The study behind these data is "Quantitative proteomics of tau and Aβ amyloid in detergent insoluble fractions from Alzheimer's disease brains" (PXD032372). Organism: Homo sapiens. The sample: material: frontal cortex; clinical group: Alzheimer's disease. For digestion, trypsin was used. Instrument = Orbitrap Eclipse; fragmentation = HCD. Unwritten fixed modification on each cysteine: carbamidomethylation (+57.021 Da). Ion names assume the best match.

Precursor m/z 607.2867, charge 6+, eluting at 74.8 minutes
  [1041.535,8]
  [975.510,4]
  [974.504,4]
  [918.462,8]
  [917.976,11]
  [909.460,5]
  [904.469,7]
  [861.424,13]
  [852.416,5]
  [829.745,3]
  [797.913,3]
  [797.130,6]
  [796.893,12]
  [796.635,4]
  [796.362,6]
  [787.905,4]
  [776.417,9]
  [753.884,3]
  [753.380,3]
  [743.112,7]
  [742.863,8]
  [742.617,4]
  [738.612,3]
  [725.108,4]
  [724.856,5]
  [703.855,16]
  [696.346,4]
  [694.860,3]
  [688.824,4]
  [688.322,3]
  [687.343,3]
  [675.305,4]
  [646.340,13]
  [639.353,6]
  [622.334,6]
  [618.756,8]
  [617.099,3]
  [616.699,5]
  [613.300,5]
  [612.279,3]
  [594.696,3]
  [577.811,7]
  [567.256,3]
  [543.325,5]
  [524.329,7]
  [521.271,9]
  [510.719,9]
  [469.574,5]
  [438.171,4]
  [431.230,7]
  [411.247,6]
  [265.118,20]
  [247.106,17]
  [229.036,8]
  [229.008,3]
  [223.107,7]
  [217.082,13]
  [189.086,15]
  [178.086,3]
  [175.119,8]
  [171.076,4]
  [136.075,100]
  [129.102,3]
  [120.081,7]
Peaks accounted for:
175.119  y1
411.247  y3
524.329  y4
639.353  y5
776.417  y6
904.469  y7
1041.535  y8
521.271  y8²⁺
577.811  y9²⁺
646.340  y10²⁺
431.230  y10³⁺
703.855  y11²⁺
469.574  y11³⁺
753.380  y12²⁺
796.893  y13²⁺
861.424  y14²⁺
917.976  y15²⁺
974.504  y16²⁺
622.334  y5-NH3
694.860  y11-H2O²⁺
787.905  y13-H2O²⁺
852.416  y14-H2O²⁺
909.460  y15-NH3²⁺
438.171  b3-H2O
265.118  a2
189.086  int SE-CO
217.082  int SE
136.075  Imm-Y
753.884  y12²⁺ isotope
Top hit: EYYSEADASHCIHQILESVN[Deamidated]HIHQHDIVHR (very high)
Modified residues: deamidation on N20; Calculated mass: 3637.6757 Da; Matched intensity: 65%; Bonds covered: 15 of 29; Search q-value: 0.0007; Protein match: Calcium/calmodulin-dependent protein kinase type II subunit gamma (CAMK2G, Q13555); Residues: 106-135; Measured neutral mass: 3637.677 Da; Stretches of unproven order: E1-Q14, V28-H29